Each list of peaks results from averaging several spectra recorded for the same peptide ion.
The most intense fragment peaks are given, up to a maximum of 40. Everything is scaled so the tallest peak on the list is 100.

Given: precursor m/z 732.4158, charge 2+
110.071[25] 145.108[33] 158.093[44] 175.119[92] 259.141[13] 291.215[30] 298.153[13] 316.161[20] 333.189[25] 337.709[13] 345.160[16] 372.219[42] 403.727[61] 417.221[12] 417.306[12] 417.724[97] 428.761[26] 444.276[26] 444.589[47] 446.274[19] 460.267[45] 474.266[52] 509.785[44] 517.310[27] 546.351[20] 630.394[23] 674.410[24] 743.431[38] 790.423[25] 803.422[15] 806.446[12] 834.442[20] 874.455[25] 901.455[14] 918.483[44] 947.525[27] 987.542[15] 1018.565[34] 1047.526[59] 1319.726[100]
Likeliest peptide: (+144.10)-K(+144.10)EQC(+57.02)LALGTR
Conf.: 0.99
PTMs: an iTRAQ 4-plex tag on the N-terminus, an iTRAQ 4-plex tag on K1 and carbamidomethylation on C4
Formula: C56[13C]6H110N18[15N]2O18S
Calculated mass: 1462.8170 Da
Order not shown by the fragments: G8-T9
Interpreted peaks: {"175.119": "y1", "1047.526": "y9", "474.266": "b5 2+", "509.785": "b6 2+", "918.483": "y8", "158.093": "y1-NH3", "1018.565": "b6", "145.108": "cleaved tag", "517.310": "y5", "947.525": "b5", "333.189": "y3", "790.423": "y7", "674.410": "b3", "630.394": "y6", "316.161": "y3-NH3", "834.442": "b4", "546.351": "b2", "446.274": "y4", "345.160": "int. C(+57.02)LA", "901.455": "y8-NH3", "259.141": "y2-NH3", "806.446": "a4", "417.306": "b1"}

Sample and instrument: Material from Arabidopsis thaliana was analysed. Ion dissociation was performed by HCD.